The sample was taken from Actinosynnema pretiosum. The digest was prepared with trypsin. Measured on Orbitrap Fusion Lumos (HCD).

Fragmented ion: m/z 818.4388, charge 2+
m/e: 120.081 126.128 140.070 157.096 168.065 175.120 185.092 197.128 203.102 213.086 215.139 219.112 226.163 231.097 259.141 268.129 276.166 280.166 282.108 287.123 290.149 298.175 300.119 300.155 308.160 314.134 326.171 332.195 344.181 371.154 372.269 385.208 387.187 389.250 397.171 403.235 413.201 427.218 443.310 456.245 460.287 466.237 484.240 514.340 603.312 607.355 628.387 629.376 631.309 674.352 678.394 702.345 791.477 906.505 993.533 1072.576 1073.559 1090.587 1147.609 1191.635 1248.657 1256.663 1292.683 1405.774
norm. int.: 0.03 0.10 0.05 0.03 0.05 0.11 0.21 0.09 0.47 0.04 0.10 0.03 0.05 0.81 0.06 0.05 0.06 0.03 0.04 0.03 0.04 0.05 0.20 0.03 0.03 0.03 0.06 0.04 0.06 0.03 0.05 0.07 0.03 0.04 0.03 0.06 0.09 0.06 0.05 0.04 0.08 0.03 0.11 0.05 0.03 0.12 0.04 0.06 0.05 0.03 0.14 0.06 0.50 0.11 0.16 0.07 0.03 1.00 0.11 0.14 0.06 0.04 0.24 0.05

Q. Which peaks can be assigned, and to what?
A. F immonium = 120.081, internal PS-CO = 157.096, y_1 = 175.120, internal PS = 185.092, internal IT-H2O = 197.128, a_2 = 203.102, b_2-H2O = 213.086, internal IT = 215.139, internal AF = 219.112, b_2 = 231.097, y_2-NH3 = 259.141, y_2 = 276.166, internal PSD-H2O = 282.108, internal AFA = 290.149, internal PSD = 300.119, internal TTP = 300.155, b_3-H2O = 326.171, internal LAF = 332.195, b_3 = 344.181, internal TTPS = 387.187, y_3 = 389.250, internal LAFA = 403.235, internal PSDL = 413.201, b_4-H2O = 427.218, y_4 = 460.287, internal PSDLA = 484.240, y_5 = 607.355, internal PSDLAF = 631.309, y_6 = 678.394, y_7 = 791.477, y_8 = 906.505, y_9 = 993.533, y_10-H2O = 1072.576, y_10-NH3 = 1073.559, y_10 = 1090.587, y_11 = 1191.635, y_12 = 1292.683, y_13 = 1405.774

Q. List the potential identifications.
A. {"TEITTPSDLAFAITR": "90%"}